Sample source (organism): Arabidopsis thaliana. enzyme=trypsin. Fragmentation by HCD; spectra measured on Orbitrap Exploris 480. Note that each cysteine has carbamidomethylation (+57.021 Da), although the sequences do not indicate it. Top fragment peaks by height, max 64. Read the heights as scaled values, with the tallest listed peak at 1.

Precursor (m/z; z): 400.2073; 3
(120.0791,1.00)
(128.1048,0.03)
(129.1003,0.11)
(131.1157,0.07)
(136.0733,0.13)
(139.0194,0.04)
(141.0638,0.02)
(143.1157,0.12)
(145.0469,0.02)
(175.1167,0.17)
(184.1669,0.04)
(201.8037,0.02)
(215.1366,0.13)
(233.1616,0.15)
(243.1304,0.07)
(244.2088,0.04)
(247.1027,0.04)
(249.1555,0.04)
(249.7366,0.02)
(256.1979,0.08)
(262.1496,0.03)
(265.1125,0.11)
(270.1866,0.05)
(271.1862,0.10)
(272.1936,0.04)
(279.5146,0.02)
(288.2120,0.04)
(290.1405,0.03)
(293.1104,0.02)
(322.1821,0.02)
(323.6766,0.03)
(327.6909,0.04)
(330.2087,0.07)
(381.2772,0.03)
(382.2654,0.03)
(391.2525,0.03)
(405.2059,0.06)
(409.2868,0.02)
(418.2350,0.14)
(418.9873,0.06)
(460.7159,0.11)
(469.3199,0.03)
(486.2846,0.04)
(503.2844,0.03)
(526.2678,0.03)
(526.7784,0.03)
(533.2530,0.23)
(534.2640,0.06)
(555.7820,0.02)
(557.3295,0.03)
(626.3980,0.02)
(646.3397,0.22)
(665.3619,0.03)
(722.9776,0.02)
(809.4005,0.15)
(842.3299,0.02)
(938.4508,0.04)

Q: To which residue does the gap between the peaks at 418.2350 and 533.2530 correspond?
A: Taking the difference yields 115.0180, in agreement with aspartate (D), residue mass 115.0269.

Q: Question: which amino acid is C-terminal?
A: Arginine (R).

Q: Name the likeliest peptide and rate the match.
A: FLEYLDKDR (very high, 99%)

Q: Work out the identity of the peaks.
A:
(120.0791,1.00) Imm-F
(128.1048,0.03) none
(129.1003,0.11) none
(131.1157,0.07) none
(136.0733,0.13) Imm-Y
(139.0194,0.04) none
(141.0638,0.02) none
(143.1157,0.12) none
(145.0469,0.02) none
(175.1167,0.17) y1
(184.1669,0.04) none
(201.8037,0.02) none
(215.1366,0.13) int(LE-28)
(233.1616,0.15) a2
(243.1304,0.07) int(LE)
(244.2088,0.04) none
(247.1027,0.04) none
(249.1555,0.04) none
(249.7366,0.02) none
(256.1979,0.08) none
(262.1496,0.03) none
(265.1125,0.11) int(EY-28)
(270.1866,0.05) none
(271.1862,0.10) none
(272.1936,0.04) none
(279.5146,0.02) none
(288.2120,0.04) none
(290.1405,0.03) y2
(293.1104,0.02) int(EY)
(322.1821,0.02) none
(323.6766,0.03) y5(2+)
(327.6909,0.04) none
(330.2087,0.07) none
(381.2772,0.03) none
(382.2654,0.03) none
(391.2525,0.03) none
(405.2059,0.06) y6(2+)
(409.2868,0.02) none
(418.2350,0.14) y3
(418.9873,0.06) none
(460.7159,0.11) y7-18(2+)
(469.3199,0.03) none
(486.2846,0.04) none
(503.2844,0.03) none
(526.2678,0.03) y8(2+)
(526.7784,0.03) none
(533.2530,0.23) y4
(534.2640,0.06) none
(555.7820,0.02) none
(557.3295,0.03) none
(626.3980,0.02) none
(646.3397,0.22) y5
(665.3619,0.03) none
(722.9776,0.02) none
(809.4005,0.15) y6
(842.3299,0.02) none
(938.4508,0.04) y7

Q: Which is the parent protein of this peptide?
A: ATP-dependent zinc metalloprotease FTSH 2, chloroplastic (FTSH2, O80860), residues 97 to 105 (not unique: other genes encoding it, 3).

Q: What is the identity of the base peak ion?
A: The m/z 120.0791 peak is Imm-F, meaning the immonium ion of phenylalanine.

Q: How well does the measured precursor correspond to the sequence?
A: The computed m/z is 400.2083; the error is therefore -2.4 ppm.